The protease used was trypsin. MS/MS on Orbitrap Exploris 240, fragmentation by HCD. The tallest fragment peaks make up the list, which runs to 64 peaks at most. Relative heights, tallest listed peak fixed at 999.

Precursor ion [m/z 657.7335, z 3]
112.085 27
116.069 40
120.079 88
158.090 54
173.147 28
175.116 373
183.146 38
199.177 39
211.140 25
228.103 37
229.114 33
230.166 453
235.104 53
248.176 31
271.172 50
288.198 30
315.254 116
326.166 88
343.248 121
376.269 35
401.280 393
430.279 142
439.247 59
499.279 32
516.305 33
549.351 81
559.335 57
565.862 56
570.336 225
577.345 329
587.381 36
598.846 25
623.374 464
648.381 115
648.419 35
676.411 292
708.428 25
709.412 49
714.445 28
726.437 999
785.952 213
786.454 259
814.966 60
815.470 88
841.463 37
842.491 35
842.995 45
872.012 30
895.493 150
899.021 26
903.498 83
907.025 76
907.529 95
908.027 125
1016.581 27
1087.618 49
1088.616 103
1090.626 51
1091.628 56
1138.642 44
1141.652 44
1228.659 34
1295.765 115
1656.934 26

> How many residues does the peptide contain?
Number of residues: 13.

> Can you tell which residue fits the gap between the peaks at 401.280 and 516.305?
The spacing of 115.025 matches aspartate (D), whose residue mass is 115.027.

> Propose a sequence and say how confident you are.
(tmt)-ISFVPK(tmt)DPIDLLR
Assignment confidence: very high, 99%

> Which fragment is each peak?
726.437,y_6
623.374,b_7^2
230.166,intact tag
401.280,y_3
175.116,y_1
577.345,b_3
676.411,b_4
786.454,b_10^2 iso1
570.336,internal-PK(tmt)D
785.952,b_10^2
895.493,internal-PK(tmt)DPID
430.279,b_2
343.248,b_1
315.254,a_1
1295.765,y_9
648.381,y_9^2
326.166,internal-DPI
815.470,y_12^2 iso1
120.079,immonium F
549.351,a_3
814.966,y_12^2
439.247,internal-PIDL
559.335,b_3-18
565.862,b_6^2
158.090,y_1-17
235.104,internal-SF
271.172,y_2-17
709.412,y_6-17
842.995,b_11^2 iso1
183.146,internal-PI-28
841.463,y_7
648.419,a_4
842.491,b_11^2
229.114,internal-ID
516.305,y_4
499.279,y_4-17
288.198,y_2
112.085,immonium R-17
708.428,y_6-18
211.140,internal-PI